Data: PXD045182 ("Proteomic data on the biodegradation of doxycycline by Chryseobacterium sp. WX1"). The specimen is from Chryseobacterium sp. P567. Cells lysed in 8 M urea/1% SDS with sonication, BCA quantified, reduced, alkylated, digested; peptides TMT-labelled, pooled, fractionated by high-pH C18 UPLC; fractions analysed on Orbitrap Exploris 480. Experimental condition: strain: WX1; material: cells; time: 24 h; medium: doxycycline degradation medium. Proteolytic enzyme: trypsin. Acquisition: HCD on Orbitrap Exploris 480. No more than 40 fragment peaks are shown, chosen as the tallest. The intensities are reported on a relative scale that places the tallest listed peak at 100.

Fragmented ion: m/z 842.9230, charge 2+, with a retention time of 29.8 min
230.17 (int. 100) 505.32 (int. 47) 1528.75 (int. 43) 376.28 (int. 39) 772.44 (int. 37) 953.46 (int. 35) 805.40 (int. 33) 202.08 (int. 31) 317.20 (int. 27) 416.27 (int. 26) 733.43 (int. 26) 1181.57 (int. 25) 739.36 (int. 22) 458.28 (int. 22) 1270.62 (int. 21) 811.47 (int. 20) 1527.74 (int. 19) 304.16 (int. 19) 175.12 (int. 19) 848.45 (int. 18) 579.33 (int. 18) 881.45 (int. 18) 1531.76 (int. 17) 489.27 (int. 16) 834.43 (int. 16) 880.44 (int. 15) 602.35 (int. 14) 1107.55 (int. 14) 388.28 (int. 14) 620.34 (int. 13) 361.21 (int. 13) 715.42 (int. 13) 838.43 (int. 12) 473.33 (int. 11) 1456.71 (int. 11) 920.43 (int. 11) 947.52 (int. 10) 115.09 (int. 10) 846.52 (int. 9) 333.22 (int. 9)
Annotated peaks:
y1: 175.12
intact tag: 230.17
y2: 304.16
a1: 333.22
b1: 361.21
b2: 489.27
b3: 602.35
y7: 805.40
b5: 880.44
y8: 920.43
Match: [+229.1629]-MQLYN[+0.9840]TLSAEER (confidence 0.99)
Modified residues: a TMT 6/10/11-plex tag on the N-terminus and deamidation on N5
Matched intensity: 28%
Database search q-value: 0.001
Residues the ladder does not order: T6-E10